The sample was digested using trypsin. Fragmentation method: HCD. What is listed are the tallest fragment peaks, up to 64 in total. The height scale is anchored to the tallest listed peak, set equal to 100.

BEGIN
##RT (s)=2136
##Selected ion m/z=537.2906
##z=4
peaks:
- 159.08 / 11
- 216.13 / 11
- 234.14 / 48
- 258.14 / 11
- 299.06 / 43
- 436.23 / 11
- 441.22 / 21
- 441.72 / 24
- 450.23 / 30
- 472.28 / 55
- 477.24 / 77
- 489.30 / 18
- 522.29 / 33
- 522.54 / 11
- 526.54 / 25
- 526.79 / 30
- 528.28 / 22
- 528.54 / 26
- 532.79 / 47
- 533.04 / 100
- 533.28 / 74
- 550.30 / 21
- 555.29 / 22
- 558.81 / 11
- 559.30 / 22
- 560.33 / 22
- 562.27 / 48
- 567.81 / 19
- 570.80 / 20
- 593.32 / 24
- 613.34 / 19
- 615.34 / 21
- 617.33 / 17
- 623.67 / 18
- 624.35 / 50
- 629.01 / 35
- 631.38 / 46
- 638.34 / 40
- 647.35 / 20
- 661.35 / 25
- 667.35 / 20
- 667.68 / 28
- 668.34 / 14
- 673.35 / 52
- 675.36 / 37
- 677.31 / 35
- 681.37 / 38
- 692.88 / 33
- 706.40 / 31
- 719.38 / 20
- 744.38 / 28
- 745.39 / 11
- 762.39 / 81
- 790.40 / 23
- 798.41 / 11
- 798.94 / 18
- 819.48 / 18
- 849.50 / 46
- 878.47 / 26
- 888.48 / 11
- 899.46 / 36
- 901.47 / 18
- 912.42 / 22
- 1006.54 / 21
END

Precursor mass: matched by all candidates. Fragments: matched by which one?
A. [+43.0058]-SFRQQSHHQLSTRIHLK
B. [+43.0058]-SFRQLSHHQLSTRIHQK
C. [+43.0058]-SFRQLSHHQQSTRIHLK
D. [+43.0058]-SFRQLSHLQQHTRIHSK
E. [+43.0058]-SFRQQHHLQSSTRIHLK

Answer: D
Ion types: b and y; matched: 2 for A, 8 for B, 8 for C, 14 for D and 2 for E.

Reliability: 0.99
Peaks accounted for: 216.13 = y2-H2O, 234.14 = y2, 441.22 = b7-H2O++, 441.72 = b7-NH3++, 450.23 = b7++, 532.79 = p-H2O++++, 533.04 = p-NH3++++, 533.28 = p-NH3++++ isotope, 558.81 = y9-H2O++, 559.30 = y9-NH3++, 562.27 = b4, 567.81 = y9++, 570.80 = b9++, 615.34 = y10-H2O++, 624.35 = y10++, 638.34 = b15+++, 667.35 = b16+++, 667.68 = b16+++ isotope, 675.36 = b5, 692.88 = y11++, 744.38 = b6-H2O, 762.39 = b6, 888.48 = b14++, 899.46 = b7, 1006.54 = y8